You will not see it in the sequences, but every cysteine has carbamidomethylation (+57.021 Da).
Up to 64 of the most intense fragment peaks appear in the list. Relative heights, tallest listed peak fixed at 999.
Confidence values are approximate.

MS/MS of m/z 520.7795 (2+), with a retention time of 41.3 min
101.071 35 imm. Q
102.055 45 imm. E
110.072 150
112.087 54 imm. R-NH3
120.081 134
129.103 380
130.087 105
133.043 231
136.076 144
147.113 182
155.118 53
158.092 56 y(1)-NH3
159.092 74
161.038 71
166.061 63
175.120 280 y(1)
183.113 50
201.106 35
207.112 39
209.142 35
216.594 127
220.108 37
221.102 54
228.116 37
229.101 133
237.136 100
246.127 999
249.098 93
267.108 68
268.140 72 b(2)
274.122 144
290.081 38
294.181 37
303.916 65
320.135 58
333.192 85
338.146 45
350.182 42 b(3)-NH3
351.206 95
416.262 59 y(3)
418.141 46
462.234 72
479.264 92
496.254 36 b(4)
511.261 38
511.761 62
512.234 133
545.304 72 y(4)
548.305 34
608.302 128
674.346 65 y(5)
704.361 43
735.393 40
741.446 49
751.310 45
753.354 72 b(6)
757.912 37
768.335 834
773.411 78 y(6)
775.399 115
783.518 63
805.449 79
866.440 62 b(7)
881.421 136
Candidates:
  [Gln->pyro-Glu]-QRVEEQLR (0.90)
Formula: C43H73N15O15
Calculated monoisotopic mass: 1039.5411 Da
Share of listed intensity explained: 15%
Backbone bonds with an ion: 6 of 7
From protein: Cingulin (Cgn, P59242)
Location: 472-479
Residues the ladder does not order: Q1-R2
Probably mixed in: CICEQGFK, 2+, precursor 521.23. Ions: 147.11 -> y(1), 274.12 -> b(2), 294.18 -> y(2), 479.26 -> y(4), 608.30 -> y(5), 768.34 -> y(6), 881.42 -> y(7)

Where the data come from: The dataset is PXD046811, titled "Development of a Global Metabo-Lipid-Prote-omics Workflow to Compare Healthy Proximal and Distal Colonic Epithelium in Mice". The biological material was derived from Mus musculus. Proximal and distal colonic epithelium of healthy wild-type mice were compared using a combined metabolomics, lipidomics and proteomics workflow. Each colon region was sampled from four mice in three biopsies each. The proteomics data are label-free. Experimental condition: genotype: wild type; health: healthy. Digested with trypsin. Spectra were recorded on Q Exactive HF-X using HCD fragmentation.